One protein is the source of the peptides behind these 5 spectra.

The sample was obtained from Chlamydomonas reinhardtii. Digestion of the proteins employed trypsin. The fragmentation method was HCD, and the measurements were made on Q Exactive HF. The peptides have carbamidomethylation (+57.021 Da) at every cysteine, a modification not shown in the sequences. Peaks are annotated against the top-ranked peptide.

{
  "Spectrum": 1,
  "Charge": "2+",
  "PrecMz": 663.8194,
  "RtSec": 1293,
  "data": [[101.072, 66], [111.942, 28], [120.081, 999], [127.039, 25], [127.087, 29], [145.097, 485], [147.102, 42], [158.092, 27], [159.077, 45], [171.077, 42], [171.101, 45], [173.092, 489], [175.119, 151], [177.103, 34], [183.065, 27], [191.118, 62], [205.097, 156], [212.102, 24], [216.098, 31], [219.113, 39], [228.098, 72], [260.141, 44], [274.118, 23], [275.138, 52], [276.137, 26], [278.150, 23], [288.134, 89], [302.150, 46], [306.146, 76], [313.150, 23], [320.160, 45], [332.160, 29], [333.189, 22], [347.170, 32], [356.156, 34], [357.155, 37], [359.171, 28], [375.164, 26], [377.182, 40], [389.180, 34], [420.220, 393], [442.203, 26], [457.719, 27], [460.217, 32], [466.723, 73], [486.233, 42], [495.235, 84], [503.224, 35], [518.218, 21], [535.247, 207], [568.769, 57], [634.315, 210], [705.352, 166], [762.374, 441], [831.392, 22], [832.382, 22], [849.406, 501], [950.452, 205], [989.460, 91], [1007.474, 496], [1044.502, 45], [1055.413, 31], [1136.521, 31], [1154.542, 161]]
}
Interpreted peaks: 175.119 = y1 | 333.189 = y3 | 420.220 = y4 | 535.247 = y5 | 634.315 = y6 | 705.352 = y7 | 762.374 = y8 | 849.406 = y9 | 950.452 = y10 | 1007.474 = y11 | 1154.542 = y12 | 173.092 = b2 | 320.160 = b3 | 377.182 = b4 | 158.092 = y1-NH3 | 518.218 = y5-NH3 | 831.392 = y9-H2O | 832.382 = y9-NH3 | 466.723 = y10-H2O++ | 989.460 = y11-H2O | 495.235 = y11-H2O++ | 568.769 = y12-H2O++ | 302.150 = b3-H2O | 359.171 = b4-H2O | 460.217 = b5-H2O | 145.097 = a2 | 159.077 = int GT | 177.103 = int FG-CO | 191.118 = int AF-CO | 205.097 = int FG | 216.098 = int SGA | 219.113 = int AF | 288.134 = int FGT-H2O | 306.146 = int FGT | 120.081 = immonium F
Top candidate: TAFGTSGAVDSSAR
Match probability: 99%
Other possibilities: nothing close

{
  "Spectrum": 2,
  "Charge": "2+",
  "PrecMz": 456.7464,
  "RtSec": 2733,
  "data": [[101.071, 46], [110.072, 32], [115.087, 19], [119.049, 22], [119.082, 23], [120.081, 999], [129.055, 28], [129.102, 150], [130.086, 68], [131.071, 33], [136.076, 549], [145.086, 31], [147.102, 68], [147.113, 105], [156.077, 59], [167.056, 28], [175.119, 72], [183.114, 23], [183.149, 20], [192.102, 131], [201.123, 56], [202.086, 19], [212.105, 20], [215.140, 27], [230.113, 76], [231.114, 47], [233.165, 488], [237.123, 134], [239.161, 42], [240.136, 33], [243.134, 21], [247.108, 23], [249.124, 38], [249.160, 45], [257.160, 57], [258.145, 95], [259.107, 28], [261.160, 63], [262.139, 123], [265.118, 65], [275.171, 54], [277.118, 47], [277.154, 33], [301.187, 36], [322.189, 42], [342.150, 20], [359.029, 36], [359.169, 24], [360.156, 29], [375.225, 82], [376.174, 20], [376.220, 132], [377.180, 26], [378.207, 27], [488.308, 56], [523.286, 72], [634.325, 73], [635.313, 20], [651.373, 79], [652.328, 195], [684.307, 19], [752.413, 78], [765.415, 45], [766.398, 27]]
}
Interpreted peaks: 147.113 = y1 | 275.171 = y2 | 376.220 = y3 | 523.286 = y4 | 652.328 = y5 | 765.415 = y6 | 261.160 = b2 | 129.102 = y1-H2O | 130.086 = y1-NH3 | 257.160 = y2-H2O | 258.145 = y2-NH3 | 634.325 = y5-H2O | 233.165 = a2 | 215.140 = int IE-CO | 230.113 = int TQ | 231.114 = int FT-H2O | 243.134 = int IE | 249.124 = int FT | 259.107 = int EF-H2O | 277.118 = int EF | 359.169 = int FTQ-H2O | 377.180 = int FTQ | 101.071 = immonium Q | 120.081 = immonium F
Top candidate: FIEFTQK
Match probability: 99%
Other possibilities: nothing close

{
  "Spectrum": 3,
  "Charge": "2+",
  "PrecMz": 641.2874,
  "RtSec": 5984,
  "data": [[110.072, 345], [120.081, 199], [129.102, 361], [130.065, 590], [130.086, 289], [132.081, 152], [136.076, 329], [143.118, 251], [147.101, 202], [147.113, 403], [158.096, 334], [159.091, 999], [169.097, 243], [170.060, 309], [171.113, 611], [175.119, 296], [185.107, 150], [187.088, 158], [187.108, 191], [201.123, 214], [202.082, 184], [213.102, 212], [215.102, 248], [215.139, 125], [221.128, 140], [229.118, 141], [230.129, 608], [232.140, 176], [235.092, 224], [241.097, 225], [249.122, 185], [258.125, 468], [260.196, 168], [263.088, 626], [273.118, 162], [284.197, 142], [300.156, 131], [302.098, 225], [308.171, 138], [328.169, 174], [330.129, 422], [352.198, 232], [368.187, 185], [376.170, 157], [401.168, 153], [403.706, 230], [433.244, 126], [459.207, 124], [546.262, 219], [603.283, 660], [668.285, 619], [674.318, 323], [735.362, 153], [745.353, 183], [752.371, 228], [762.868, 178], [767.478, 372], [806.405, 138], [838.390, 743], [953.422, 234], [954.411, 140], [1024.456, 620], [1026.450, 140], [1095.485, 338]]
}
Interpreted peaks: 175.119 = y1 | 668.285 = y6 | 838.390 = y8 | 953.422 = y9 | 1024.456 = y10 | 1095.485 = y11 | 258.125 = b2 | 376.170 = y3-NH3 | 230.129 = a2 | 159.091 = immonium W
Top candidate: WAADGLGSMMSR
Match probability: 90%
Other possibilities: nothing close

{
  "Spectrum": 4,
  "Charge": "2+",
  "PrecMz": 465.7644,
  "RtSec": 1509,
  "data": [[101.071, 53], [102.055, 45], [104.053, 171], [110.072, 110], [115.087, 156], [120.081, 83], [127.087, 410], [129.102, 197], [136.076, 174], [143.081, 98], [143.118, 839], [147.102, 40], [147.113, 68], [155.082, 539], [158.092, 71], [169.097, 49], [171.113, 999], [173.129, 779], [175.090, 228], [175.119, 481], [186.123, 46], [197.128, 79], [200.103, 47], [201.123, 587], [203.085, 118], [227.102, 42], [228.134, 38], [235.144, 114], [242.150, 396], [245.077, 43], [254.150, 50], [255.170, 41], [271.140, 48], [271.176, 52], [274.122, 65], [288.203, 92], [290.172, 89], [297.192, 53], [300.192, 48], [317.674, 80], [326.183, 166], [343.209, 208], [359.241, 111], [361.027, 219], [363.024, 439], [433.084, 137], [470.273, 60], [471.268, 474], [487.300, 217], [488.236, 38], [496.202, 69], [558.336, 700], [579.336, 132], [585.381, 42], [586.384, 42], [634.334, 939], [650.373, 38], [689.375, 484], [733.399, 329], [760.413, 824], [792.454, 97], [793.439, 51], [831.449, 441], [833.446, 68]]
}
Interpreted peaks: 175.119 = y1 | 288.203 = y2 | 359.241 = y3 | 487.300 = y4 | 558.336 = y5 | 689.375 = y6 | 760.413 = y7 | 831.449 = y8 | 171.113 = b2 | 242.150 = b3 | 158.092 = y1-NH3 | 271.176 = y2-NH3 | 470.273 = y4-NH3 | 143.118 = a2 | 115.087 = int AA-CO | 143.081 = int AA | 175.090 = int AM-CO | 200.103 = int AQ | 203.085 = int AM | 271.140 = int AQA | 274.122 = int AAM | 101.071 = immonium Q | 104.053 = immonium M
Top candidate: VAAMAQALR
Match probability: 99%
Other possibilities: nothing close

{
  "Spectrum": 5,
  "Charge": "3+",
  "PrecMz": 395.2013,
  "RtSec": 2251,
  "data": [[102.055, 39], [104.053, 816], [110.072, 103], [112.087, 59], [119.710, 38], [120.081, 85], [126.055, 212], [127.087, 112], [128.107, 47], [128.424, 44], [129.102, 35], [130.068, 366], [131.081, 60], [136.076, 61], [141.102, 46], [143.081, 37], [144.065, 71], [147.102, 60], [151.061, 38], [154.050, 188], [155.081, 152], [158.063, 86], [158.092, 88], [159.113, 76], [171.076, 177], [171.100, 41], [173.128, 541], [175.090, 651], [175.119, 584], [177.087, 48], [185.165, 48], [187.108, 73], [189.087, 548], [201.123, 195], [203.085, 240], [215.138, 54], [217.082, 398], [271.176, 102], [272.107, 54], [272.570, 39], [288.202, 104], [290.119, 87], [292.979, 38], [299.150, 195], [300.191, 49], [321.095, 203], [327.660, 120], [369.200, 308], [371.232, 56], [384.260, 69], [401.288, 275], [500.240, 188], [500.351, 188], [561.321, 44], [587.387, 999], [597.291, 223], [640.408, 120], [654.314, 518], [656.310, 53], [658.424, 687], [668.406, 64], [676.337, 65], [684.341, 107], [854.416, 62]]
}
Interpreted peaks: 175.119 = y1 | 369.200 = y3 | 500.240 = y4 | 597.291 = y5 | 299.150 = y5++ | 654.314 = y6 | 327.660 = y6++ | 217.082 = b2 | 158.092 = y1-NH3 | 189.087 = a2 | 102.055 = immonium E | 104.053 = immonium M | 110.072 = immonium H | 112.087 = immonium R-NH3
Top candidate: SELSIGPMGHR
Match probability: 99%
Other possibilities: nothing close
Probably mixed in: MASVLLR, 2+, precursor 395.24. Ions: 203.085 = b2 | 288.202 = y2 | 290.119 = b3 | 401.288 = y3 | 587.387 = y5 | 658.424 = y6

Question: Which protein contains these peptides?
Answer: SAM domain-containing protein (CHLRE_01g004550v5, A0A2K3E531).

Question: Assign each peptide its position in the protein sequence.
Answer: SELSIGPMGHR (684-694), TAFGTSGAVDSSAR (843-856), VAAMAQALR (1014-1022), WAADGLGSMMSR (1140-1151), FIEFTQK (1226-1232).

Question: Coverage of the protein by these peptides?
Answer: Sequence coverage is 4% (53 of 1306 residues).